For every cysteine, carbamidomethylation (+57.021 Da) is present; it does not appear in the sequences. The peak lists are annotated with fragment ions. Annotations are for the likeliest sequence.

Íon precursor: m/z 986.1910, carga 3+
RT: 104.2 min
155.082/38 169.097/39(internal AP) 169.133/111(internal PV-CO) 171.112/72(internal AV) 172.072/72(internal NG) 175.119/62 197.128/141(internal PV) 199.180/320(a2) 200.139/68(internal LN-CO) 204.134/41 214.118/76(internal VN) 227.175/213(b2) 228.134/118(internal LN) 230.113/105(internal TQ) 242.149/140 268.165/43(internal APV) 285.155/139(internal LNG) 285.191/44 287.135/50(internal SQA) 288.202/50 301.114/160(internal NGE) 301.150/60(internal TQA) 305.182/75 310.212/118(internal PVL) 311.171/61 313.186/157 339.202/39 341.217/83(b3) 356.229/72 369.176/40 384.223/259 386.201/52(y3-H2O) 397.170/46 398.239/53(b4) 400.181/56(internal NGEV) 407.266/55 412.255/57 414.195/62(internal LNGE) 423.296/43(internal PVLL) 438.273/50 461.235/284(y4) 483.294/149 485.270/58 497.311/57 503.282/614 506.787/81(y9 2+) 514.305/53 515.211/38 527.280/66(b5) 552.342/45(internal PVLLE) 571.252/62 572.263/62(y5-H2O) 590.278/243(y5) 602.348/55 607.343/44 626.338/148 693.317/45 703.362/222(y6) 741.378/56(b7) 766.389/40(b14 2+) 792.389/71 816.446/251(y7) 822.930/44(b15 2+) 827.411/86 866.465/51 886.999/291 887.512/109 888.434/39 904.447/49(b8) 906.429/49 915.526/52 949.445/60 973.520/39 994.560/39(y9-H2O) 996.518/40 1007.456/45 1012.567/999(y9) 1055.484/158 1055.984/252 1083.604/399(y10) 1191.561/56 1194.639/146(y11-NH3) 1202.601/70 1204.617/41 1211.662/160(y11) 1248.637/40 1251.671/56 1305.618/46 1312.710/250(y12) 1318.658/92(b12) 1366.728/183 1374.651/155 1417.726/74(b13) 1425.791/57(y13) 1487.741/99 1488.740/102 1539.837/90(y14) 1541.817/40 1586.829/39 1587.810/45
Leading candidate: LLNGEVDYKSQAVNLTQAPVLLEGQEK, 0.99
Formula: C130H214N34O44 | Monoisotopic mass: 2955.5553 Da | Source protein: Oligopeptide ABC transporter, periplasmic oligopeptide-binding protein (SPO0706, Q5LVJ5) | Residues: 353-379

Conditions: The study's record names Alteromonas macleodii and Ruegeria pomeroyi DSS-3. The sample: strain: DSS-3; material: cells; medium: glucose + acetate. The digest was prepared with trypsin. The instrument was Orbitrap Fusion.